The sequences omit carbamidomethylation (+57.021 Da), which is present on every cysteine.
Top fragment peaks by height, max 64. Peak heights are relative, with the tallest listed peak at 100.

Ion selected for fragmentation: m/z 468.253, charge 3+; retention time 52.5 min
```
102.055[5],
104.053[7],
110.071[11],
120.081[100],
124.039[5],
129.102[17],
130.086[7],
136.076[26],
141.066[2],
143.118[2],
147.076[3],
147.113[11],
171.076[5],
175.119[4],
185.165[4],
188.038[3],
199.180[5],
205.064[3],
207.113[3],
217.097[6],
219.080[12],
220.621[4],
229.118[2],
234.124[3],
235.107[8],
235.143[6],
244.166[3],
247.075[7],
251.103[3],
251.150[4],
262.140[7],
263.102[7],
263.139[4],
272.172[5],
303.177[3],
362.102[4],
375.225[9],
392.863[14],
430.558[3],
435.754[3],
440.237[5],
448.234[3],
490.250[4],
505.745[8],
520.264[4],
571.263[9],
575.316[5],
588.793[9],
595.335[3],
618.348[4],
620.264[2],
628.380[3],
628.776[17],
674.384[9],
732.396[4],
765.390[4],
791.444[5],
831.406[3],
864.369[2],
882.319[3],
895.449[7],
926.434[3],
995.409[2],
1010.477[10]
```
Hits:
1) LLHLEDELHQR, probability 0.90
Modifications: none; Formula: C61H99N19O19; Calculated monoisotopic mass: 1401.7365 Da; Cleavages seen: 7 of 10; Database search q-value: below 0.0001
Identified fragments: y1+ +R = 175.119 | y2+ +Q = 303.177 | y3+ +H = 440.237 | y3++ = 220.621 | y7+ = 926.434 | y8++ +L = 520.264 | y9++ +H = 588.793 | y9+++ = 392.863 | y10+++ +L = 430.558 | a2+ = 199.180 | imm(E) = 102.055 | imm(H) = 110.071
Probably co-isolated: FDMDYNKDIDK/3 at m/z 468.54, with y1+ = 147.113 | y2+ = 262.140 | b2+ = 263.102 | y3+ = 375.225 | y4+ = 490.250 | y5+ = 618.348 | y7+ = 895.449 | y8+ = 1010.477

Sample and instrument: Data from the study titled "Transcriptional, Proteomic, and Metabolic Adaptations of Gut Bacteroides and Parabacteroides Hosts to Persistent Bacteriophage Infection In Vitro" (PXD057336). The proteins had been digested by trypsin. Which instrument and fragmentation? Orbitrap Exploris 480 and HCD.